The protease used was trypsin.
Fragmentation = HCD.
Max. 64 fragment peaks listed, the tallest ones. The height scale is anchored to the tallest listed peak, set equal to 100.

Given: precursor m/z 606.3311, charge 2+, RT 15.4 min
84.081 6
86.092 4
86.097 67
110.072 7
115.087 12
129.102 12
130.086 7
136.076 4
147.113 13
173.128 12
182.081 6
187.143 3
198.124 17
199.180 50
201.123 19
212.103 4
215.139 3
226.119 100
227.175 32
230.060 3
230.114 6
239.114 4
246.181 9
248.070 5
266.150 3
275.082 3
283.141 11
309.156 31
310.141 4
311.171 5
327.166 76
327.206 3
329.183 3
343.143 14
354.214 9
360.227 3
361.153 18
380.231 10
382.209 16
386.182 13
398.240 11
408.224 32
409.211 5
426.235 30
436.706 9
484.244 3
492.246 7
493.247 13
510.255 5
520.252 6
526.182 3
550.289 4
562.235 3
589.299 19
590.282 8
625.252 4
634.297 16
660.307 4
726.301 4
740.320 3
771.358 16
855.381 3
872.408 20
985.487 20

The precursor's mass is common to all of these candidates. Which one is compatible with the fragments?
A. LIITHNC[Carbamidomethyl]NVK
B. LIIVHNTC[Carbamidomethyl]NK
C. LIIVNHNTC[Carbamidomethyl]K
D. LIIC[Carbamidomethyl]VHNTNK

A
Matched fragment ions of the b and y series: 12 for A, 6 for B, 6 for C and 6 for D.

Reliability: 99%
Annotated peaks:
ion	m/z
immonium K-NH3	84.081
immonium L/I	86.097
immonium H	110.072
y1-H2O	129.102
y1-NH3	130.086
y1	147.113
a2	199.180
b2	227.175
y2	246.181
y3	360.227
y6(2+)	386.182
y7(2+)	436.706
y8-H2O(2+)	484.244
y8(2+)	493.247
y4	520.252
HNC[Carbamidomethyl]N internal	526.182
y5	634.297
y6	771.358
y7-NH3	855.381
y7	872.408
y8	985.487